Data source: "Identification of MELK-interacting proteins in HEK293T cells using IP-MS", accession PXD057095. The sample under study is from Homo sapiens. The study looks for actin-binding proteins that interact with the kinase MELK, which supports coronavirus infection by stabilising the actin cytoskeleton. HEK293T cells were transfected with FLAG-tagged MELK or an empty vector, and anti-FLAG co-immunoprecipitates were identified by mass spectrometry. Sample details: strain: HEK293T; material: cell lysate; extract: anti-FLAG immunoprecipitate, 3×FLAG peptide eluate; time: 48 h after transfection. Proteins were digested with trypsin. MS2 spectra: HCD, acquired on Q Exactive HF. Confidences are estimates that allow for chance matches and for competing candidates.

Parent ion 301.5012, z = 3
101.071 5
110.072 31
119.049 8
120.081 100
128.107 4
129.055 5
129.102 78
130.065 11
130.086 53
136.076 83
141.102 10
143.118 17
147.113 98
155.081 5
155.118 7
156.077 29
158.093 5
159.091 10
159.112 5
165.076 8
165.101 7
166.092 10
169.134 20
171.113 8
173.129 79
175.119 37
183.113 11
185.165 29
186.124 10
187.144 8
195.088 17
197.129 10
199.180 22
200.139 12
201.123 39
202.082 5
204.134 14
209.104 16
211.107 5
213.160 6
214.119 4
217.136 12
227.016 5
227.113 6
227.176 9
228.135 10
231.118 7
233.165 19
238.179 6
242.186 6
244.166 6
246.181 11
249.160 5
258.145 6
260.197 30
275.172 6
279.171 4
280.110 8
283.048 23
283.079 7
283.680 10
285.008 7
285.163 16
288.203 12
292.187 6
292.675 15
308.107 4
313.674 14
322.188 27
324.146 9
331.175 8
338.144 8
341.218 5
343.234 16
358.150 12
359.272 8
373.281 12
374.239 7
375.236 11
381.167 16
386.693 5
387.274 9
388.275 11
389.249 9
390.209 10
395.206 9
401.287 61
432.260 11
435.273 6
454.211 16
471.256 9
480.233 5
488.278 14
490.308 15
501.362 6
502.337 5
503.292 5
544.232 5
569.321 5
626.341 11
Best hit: LYGHWVK
Posterior probability: 98%
Molecular formula: C45H63N11O9; Backbone bonds with an ion: 6 of 6; Observed mass: 901.482 Da; Order taken from the database: none
Peak assignments: 147.11 -> y1; 246.18 -> y2; 432.26 -> y3; 569.32 -> y4; 285.16 -> y4^2; 626.34 -> y5; 313.67 -> y5^2; 395.21 -> y6^2; 129.10 -> y1-H2O; 130.09 -> y1-NH3; 386.69 -> y6-NH3^2; 227.11 -> b4-H2O^2; 249.16 -> a2; 358.15 -> YGH internal; 381.17 -> GHW internal; 480.23 -> GHWV internal; 544.23 -> YGHW internal; 110.07 -> H immonium; 136.08 -> Y immonium; 159.09 -> W immonium